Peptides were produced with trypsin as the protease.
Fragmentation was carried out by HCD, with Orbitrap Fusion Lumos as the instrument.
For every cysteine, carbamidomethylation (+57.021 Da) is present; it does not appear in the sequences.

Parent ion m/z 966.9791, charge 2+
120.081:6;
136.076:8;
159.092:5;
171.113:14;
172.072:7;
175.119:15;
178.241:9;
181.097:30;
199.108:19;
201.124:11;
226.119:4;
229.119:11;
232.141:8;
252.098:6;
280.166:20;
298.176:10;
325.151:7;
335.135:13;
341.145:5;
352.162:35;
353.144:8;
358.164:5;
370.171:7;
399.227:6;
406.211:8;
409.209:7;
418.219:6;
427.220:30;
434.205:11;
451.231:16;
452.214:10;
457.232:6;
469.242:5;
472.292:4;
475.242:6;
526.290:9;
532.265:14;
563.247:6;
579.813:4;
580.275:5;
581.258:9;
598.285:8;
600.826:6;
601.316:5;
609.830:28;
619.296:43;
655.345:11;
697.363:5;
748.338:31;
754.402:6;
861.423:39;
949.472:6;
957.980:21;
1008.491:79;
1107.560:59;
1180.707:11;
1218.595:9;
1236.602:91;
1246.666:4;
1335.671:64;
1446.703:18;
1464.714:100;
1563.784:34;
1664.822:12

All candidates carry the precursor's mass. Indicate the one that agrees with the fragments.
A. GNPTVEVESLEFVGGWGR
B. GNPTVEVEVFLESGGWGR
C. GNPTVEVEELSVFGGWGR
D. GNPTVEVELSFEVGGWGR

Selected: B, GNPTVEVEVFLESGGWGR. Number of matched b and y ions: 16 for A, 19 for B, 16 for C and 16 for D.

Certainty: 99%
Fragment annotation: y1 175.119 | y2 232.141 | y3 418.219 | y4 475.242 | y5 532.265 | y6 619.296 | y7 748.338 | y8 861.423 | y9 1008.491 | y10 1107.560 | y11 1236.602 | y12 1335.671 | y13 1464.714 | y14 1563.784 | y15 1664.822 | b2 172.072 | b4 370.171 | b5 469.242 | b6 598.285 | y4-18 457.232 | y11-18 1218.595 | y13-18 1446.703 | b3-17 252.098 | b4-18 352.162 | b4-17 353.144 | b5-18 451.231 | b5-17 452.214 | b6-18 580.275 | b6-17 581.258 | precursor-18^2 957.980 | internal PT-28 171.113 | internal PT-18 181.097 | internal PT 199.108 | internal TV 201.124 | internal VE 229.119 | internal PTV-18 280.166 | internal PTV 298.176 | internal EVE 358.164 | internal PTVE 427.220 | internal PTVEV 526.290 | immonium F 120.081 | immonium W 159.092